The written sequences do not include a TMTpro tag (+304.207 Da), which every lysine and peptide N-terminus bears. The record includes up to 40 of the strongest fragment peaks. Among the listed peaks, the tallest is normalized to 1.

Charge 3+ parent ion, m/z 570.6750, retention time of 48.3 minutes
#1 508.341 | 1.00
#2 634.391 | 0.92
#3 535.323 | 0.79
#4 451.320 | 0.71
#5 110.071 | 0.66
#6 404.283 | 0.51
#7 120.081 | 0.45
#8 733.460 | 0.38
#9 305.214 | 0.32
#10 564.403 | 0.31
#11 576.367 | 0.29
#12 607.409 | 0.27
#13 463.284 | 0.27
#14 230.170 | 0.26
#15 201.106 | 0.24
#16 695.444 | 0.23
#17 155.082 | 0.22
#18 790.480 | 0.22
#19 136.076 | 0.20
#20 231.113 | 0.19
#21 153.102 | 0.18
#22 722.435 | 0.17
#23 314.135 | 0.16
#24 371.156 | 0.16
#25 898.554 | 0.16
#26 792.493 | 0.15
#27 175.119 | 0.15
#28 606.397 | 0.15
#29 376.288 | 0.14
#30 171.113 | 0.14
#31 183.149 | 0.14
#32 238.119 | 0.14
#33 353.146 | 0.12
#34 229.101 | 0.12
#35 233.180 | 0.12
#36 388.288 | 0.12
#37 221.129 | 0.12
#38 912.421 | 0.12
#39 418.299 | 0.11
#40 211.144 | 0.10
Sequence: VMVVGPTDVGK
Reliability: near certain, 99%
Other possibilities: nothing close
Theoretical neutral mass: 1709.0043 Da; Share of listed intensity explained: 55%; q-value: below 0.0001; Protein match: Polyribonucleotide 5'-hydroxyl-kinase Clp1 (CLP1, Q92989); Position in protein: 117-127; Protein's organism: Homo sapiens; Neutral mass: 1709.003 Da; Residues whose order the peaks leave open: P6-T7
Peak annotations:
- 451.320: y1
- 508.341: y2
- 607.409: y3
- 722.435: y4
- 404.283: b1
- 535.323: b2
- 634.391: b3
- 733.460: b4
- 790.480: b5
- 376.288: a1
- 606.397: a3
- 155.082: int GP
- 314.135: int PTD
- 371.156: int GPTD
- 305.214: tag ion

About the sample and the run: The sample was prepared from Homo sapiens. Conditions of this sample: strain: LNCaP; material: nuclear lysate. The protein sample was treated with trypsin for digestion. Instrument: Orbitrap Exploris 480, HCD.